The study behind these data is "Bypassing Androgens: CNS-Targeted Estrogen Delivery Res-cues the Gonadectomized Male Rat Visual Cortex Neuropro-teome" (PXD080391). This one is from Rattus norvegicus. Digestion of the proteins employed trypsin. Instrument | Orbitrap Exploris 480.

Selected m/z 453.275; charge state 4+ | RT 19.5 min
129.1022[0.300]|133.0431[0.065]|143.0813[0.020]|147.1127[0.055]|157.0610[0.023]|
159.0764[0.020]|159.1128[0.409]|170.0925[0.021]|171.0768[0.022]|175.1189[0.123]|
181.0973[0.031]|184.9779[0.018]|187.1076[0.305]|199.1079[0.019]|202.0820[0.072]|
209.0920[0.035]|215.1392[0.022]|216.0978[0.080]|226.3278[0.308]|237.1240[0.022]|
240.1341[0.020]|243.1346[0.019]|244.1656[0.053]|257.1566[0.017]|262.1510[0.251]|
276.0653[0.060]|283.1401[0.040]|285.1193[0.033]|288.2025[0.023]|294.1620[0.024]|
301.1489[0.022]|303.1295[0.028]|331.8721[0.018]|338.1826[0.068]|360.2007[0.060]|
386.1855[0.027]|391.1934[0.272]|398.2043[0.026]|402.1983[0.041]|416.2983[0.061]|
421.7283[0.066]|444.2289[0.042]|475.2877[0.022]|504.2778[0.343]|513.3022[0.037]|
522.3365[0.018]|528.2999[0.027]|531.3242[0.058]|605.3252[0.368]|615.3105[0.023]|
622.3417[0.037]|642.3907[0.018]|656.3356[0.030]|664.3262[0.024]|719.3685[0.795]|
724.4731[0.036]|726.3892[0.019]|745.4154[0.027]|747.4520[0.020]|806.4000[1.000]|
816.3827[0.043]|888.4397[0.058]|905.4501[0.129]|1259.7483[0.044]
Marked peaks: [(129.1022, "y1-H2O"), (147.1127, "y1"), (199.1079, "b2-NH3"), (244.1656, "y2"), (642.3907, "y12^2+"), (724.4731, "y7"), (747.4520, "y14^2+")]
Leading candidate: KSTPLSDTKKPAALKPK, probability 90%
PTMs: none; Formula: C81H144N22O24; Theoretical neutral mass: 1809.0724 Da; Share of listed intensity explained: 8%; Backbone bonds with an ion: 5 of 16; Protein match: Microtubule-associated protein 1B (Map1b, P15205); Protein positions: 739-755; Species: Rattus norvegicus; Stretches of unproven order: K1-T3, P4-L5, S6-K10, P11-K15
Likely interfering peptide: VSNTLESR (2+, m/z 453.24): y1 175.1189, b2 187.1076, y2 262.1510, b3 301.1489, y3 391.1934, b4 402.1983, y4 504.2778, y5 605.3252, y6 719.3685, y7 806.4000